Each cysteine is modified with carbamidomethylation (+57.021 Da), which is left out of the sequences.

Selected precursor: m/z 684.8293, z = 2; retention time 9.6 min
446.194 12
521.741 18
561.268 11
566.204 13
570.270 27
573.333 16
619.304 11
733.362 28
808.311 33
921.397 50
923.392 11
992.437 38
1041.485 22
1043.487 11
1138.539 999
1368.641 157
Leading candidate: MVPGGGHCGANIAK
ID confidence: 90%
Modified residues: only the fixed ones
Mass error: +0.2 ppm
Source protein: Carboxylic ester hydrolase (PDIGIT_LOCUS9791, A0A9W4UKR8)
Taxon: Periconia digitata
Precursor neutral mass: 1367.644 Da
Specificity: one end was not made by the enzyme
Residues the ladder does not order: G4-H7, G9-K14
Fragment matches:
573.333	y6
619.304	y13^2+
733.362	y7
1041.485	y11
1138.539	y12
1368.641	precursor

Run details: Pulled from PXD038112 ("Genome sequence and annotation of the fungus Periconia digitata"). The sample was prepared from Periconia digitata. Proteolysis: trypsin. Analysis was carried out on timsTOF Pro.